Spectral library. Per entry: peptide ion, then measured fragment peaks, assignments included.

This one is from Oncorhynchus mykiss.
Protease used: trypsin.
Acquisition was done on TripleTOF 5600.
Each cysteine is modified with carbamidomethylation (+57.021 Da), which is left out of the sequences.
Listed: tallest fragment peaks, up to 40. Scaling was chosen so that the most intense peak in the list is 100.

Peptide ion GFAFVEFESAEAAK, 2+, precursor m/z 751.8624
(205.0981,47) b2
(218.1536,6) y2
(219.1159,8)
(249.1224,6)
(259.1010,8)
(269.1183,6)
(276.1333,49) b3
(289.1831,8) y3
(304.1679,8)
(330.1867,8)
(342.1822,8)
(364.1459,10)
(376.1895,8) int. FVE
(378.1821,12)
(395.2100,14)
(400.2216,6) y4-H2O
(406.1547,8)
(418.2203,7)
(423.2156,21)
(459.2111,8)
(505.2166,8)
(552.2319,6)
(576.2894,21) y6
(705.3540,20) y7
(764.3009,8)
(791.4483,10)
(852.4109,53) y8
(853.3986,8)
(963.4342,14) y9-H2O
(976.4994,10)
(977.4555,6)
(977.5328,14)
(981.4490,100) y9
(1080.5197,61) y10
(1081.4648,6)
(1089.5931,13)
(1161.6327,12)
(1227.6007,29) y11
(1298.5935,10)
(1298.6678,6)
Confidence: high, 99%

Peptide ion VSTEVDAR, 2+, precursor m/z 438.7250
(201.1243,9)
(203.1040,4) int. TE-CO
(213.0918,3)
(229.1271,5) y2-NH3
(231.0979,9) int. TE
(246.1557,40) y2
(248.1567,3)
(252.1281,2)
(270.1465,4) b3-H2O
(282.1146,4)
(306.8619,4)
(336.6703,8) y6-H2O²⁺
(345.6782,8) y6²⁺
(361.1835,13) y3
(371.1821,4)
(389.1903,5) y7²⁺
(417.1953,7) b4
(429.7287,4)
(435.2012,4)
(460.2567,32) y4
(515.2654,7)
(535.2504,4)
(543.7776,7)
(563.2735,4)
(571.2797,4) y5-H2O
(589.2940,41) y5
(646.3245,6)
(647.4059,4)
(648.3039,7)
(664.3163,20)
(672.3331,4) y6-H2O
(676.3458,4)
(690.3421,87) y6
(741.3590,23)
(748.3292,6)
(759.3703,8) y7-H2O
(777.3694,100) y7
(778.3835,6)
(787.3619,5)
(840.4211,11)
Confidence: high, 99%

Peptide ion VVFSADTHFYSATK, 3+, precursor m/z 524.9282
(200.1437,13)
(207.1104,12)
(217.0970,18)
(217.1366,19)
(235.1029,9)
(245.1283,22)
(248.1642,25) y2
(261.1220,19)
(270.1183,12)
(361.1944,13)
(374.2207,12)
(406.2332,42) y4
(412.2420,12)
(432.2246,19)
(478.2427,15)
(498.2778,16)
(501.2069,25)
(514.2411,16)
(569.2979,24) y5
(572.2556,19)
(629.3243,29)
(641.2831,22)
(659.2842,16)
(675.3370,28)
(679.3144,25) y12-NH3²⁺
(716.3798,31)
(737.8470,12)
(766.3765,12)
(785.3965,17)
(790.3653,17)
(806.3503,16)
(822.4100,41)
(853.4088,37) y7
(874.4604,38)
(875.4474,15)
(916.4592,12)
(954.4609,19) y8
(1140.5282,12) y10
(1227.5667,34) y11
(1374.6420,100) y12
Confidence: high, 99%